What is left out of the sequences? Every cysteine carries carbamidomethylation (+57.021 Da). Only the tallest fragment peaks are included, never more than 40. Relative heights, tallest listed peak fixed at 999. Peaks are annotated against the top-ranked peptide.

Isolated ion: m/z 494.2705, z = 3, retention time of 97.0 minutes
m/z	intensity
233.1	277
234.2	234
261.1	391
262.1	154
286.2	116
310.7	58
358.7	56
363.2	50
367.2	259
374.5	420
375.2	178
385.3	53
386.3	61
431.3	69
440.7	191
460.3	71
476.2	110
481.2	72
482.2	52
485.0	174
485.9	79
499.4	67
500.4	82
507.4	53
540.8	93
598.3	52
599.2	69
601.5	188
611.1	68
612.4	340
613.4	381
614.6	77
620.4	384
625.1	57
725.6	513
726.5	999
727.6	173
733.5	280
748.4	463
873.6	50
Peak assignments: [(286.2, "y2 +MK[+8.0142]"), (601.5, "y5 +LSD"), (748.4, "y6 +F"), (374.5, "y6(2+)"), (431.3, "y7(2+) +I"), (507.4, "b4"), (620.4, "b5 +L"), (310.7, "b5(2+)"), (733.5, "b6 +I"), (367.2, "b6(2+)"), (440.7, "b7(2+) +F"), (540.8, "b9(2+) +LS"), (598.3, "b10(2+) +D")]
Putative IDs:
1. R[+10.0083]PQDLIFLSDMK[+8.0142] (confidence 0.99)
Modified residues: a heavy SILAC label on R1 and a heavy SILAC label on K12
Formula: C53[13C]12H107N11[15N]6O19S
Monoisotopic mass: 1479.7875 Da
Precursor error: +1.5 ppm
Explained intensity: 35%
From protein: Aconitate hydratase A (acnA, P63433)
Organism: Staphylococcus aureus
Observed mass: 1479.790 Da

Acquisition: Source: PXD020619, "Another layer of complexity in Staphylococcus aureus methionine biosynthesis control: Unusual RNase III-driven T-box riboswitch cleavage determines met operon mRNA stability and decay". The sample was obtained from Staphylococcus aureus subsp. aureus str. Newman. enzyme=trypsin. Ion dissociation was performed by CID. Fragment m/z values are accurate only to about 0.5.